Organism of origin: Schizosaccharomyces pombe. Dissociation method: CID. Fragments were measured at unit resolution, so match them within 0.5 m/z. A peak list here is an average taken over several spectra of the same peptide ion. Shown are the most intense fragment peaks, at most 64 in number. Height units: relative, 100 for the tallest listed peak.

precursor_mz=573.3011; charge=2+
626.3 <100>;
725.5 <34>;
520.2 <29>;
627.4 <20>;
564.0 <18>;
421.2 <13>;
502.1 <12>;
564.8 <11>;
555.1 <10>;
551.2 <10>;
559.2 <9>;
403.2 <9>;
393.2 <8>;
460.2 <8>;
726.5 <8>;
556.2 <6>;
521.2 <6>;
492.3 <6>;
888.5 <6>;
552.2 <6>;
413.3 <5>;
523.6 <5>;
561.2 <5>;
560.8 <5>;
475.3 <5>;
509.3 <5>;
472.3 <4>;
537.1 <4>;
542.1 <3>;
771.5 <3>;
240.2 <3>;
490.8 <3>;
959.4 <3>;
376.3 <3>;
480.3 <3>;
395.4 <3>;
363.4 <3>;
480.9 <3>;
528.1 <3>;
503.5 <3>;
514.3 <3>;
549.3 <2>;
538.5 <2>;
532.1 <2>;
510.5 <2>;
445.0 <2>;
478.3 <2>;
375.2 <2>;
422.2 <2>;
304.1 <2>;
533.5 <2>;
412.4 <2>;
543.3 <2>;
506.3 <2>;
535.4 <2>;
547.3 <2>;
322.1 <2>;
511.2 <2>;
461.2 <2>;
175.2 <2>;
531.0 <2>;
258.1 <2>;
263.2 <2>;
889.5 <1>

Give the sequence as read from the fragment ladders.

From precursor m/z 573.3011 and charge 2+, the neutral mass comes to 1144.588 Da.

y ladder, read from the C-terminal end, beginning with water plus a proton (19.018):
y1 175.2: +156.2 = R
y2 304.1: +128.9 = E
y3 375.2: +71.1 = A
y4 472.3: +97.1 = P
y6 626.3: +154.0 = a gap that could be G + P
y7 725.5: +99.2 = V
y8 888.5: +163.0 = Y
y9 959.4: +70.9 = A
From the final y ion to the full peptide (MH+): 186.2 = a gap that could be W, or A + D, or E + G, or S + V

b series from the N-terminal end, starting value H+ (1.007):
b ion 258.1: +257.1 = a gap that could be A + W, or E + K/Q, or R + T
b ion 421.2: +163.1 = Y
b ion 520.2: +99.0 = V
b ion 771.5: +251.3 = a gap that could be H + N
Beyond the last b ion, up to the whole peptide (MH+, less water): 356.1 = a gap (residues unknown)

The steps fix [186.2 Da]AYV[154.0 Da]PAER, where a mass stands for residues that they leave open.

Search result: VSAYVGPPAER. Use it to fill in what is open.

VS weighs 186.100, for the gap of 186.2.
GP weighs 154.074, for the gap of 154.0.
Whole peptide: calculated 1144.588 Da, measured 1144.588.

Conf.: 99%
Labelled peaks:
626.3  y6
725.5  y7
520.2  b5
627.4  y6 isotope
564.0  p-H2O 2+
421.2  b4
551.2  y5-H2O
559.2  b6-H2O
403.2  b4-H2O
393.2  a4
726.5  y7 isotope
521.2  b5 isotope
492.3  a5
888.5  y8
472.3  y4
771.5  b8
240.2  b3-H2O
959.4  y9
480.3  y9 2+
549.3  a6
375.2  y3
422.2  b4 isotope
304.1  y2
175.2  y1
258.1  b3
889.5  y8 isotope